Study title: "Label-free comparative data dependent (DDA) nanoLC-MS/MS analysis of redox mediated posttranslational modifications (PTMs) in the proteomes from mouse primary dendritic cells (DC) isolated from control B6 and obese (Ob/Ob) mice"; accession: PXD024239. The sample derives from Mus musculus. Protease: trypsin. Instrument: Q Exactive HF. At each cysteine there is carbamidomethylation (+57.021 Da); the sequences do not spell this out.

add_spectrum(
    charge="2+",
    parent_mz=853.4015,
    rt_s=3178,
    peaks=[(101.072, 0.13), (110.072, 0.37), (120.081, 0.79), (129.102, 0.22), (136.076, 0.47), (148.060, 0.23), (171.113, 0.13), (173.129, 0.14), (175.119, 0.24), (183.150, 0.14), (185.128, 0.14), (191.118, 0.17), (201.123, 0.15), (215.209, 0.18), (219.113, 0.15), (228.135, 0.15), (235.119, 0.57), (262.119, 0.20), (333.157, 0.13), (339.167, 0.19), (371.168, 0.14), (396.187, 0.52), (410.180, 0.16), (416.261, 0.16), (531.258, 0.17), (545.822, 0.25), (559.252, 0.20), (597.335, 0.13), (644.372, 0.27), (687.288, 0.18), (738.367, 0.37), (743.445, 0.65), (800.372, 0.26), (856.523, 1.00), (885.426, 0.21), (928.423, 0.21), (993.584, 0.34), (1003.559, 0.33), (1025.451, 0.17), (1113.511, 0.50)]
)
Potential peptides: {"SNAHYNLQNAFNLAE": "85%"}
Modifications: none
Calculated mass: 1704.7856 Da
Error: +1.7 ppm
Share of listed intensity explained: 32%
Organism: Mus musculus
Neutral mass: 1704.788 Da
Specificity: one end was not made by the enzyme
Ions assigned: y1+ at 148.060 | b4+ at 410.180 | b6+ at 687.288 | b7+ at 800.372 | b8+ at 928.423 | b10+ at 1113.511 | b9-NH3+ at 1025.451 | NAF internal at 333.157 | Q immonium at 101.072 | H immonium at 110.072 | F immonium at 120.081 | Y immonium at 136.076